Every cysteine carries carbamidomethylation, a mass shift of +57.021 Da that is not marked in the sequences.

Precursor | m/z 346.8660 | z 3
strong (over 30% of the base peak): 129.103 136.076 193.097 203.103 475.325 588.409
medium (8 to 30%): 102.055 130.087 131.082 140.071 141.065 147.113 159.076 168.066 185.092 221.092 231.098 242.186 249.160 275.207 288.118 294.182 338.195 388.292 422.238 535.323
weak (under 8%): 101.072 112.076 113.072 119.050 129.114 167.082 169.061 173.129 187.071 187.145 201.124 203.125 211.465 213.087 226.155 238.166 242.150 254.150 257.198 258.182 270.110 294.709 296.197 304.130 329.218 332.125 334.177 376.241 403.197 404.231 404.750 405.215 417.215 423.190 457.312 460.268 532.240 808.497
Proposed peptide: TEGYISLKK
Match confidence: almost certain
Close rivals: none in contention
Formula: C47H79N11O15
Calculated monoisotopic mass: 1037.5757 Da
Error: +0.4 ppm
Protein: Spore coat protein (sipL, Q181G7)
Species: Clostridioides difficile
Observed mass: 1037.576 Da
Stretches of unproven order: T1-E2
Annotated peaks:
147.113: y1
275.207: y2
388.292: y3
475.325: y4
238.166: y4(2+)
588.409: y5
294.709: y5(2+)
376.241: y6(2+)
808.497: y7
404.750: y7(2+)
231.098: b2
288.118: b3
129.103: y1-H2O
130.087: y1-NH3
257.198: y2-H2O
258.182: y2-NH3
457.312: y4-H2O
460.268: y8-H2O(2+)
213.087: b2-H2O
270.110: b3-H2O
203.103: a2
159.076: int. EG-CO
169.061: int. EG-H2O
173.129: int. IS-CO
187.071: int. EG
193.097: int. GY-CO
201.124: int. IS
221.092: int. GY
242.186: int. LK
329.218: int. SLK
334.177: int. GYI
102.055: imm. E
136.076: imm. Y

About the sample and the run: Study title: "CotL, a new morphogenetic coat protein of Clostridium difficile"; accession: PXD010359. Sample source (organism): Clostridioides difficile 630. The sample: strain: 630; material: spores; extract: total spore proteins, urea 8 M. Enzyme: trypsin. MS instrument: Q Exactive HF | fragmentation: HCD.